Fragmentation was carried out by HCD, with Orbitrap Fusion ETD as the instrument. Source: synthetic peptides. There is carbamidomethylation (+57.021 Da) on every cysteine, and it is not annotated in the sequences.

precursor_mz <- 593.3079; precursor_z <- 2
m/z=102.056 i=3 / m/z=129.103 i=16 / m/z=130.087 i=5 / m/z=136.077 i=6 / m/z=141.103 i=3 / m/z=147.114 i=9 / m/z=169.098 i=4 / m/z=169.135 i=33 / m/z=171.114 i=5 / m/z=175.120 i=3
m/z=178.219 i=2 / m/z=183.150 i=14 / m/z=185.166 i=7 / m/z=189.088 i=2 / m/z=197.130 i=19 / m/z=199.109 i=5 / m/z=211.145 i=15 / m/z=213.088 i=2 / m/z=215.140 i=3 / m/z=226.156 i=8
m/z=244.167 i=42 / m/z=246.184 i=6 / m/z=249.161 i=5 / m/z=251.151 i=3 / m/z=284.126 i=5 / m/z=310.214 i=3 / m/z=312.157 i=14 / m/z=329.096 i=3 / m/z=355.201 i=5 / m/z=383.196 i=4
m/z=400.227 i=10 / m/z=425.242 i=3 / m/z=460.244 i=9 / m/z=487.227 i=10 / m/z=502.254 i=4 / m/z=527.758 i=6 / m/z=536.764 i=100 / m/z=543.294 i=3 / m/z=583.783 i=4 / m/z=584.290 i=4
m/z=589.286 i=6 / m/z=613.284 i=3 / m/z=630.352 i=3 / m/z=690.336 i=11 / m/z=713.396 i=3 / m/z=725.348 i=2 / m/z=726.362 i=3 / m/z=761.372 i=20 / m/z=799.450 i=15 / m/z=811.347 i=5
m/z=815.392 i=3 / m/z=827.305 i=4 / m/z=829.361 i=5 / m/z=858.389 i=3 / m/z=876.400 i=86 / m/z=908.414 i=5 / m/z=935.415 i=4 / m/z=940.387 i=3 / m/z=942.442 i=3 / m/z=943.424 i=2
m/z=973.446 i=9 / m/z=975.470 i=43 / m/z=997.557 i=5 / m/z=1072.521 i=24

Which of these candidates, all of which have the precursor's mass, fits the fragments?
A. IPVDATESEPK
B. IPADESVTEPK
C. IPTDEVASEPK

A = IPVDATESEPK.

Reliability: 0.99
Matched peaks: 536.764 = y(10)^2; 876.400 = y(8); 975.470 = y(9); 244.167 = y(2); 169.135 = int(PV-CO); 1072.521 = y(10); 761.372 = y(7); 197.130 = int(PV); 129.103 = y(1)-H2O; 211.145 = b(2); 183.150 = a(2); 312.157 = int(PVD); 690.336 = y(6); 147.114 = y(1); 460.244 = y(4); 226.156 = y(2)-H2O; 527.758 = y(10)-H2O^2; 589.286 = y(5); 130.087 = y(1)-NH3; 355.201 = y(3)-H2O; 383.196 = int(PVDA); 858.389 = y(8)-H2O; 942.442 = b(9); 425.242 = b(4); 102.056 = Imm-E; 613.284 = int(PVDATE); 310.214 = b(3)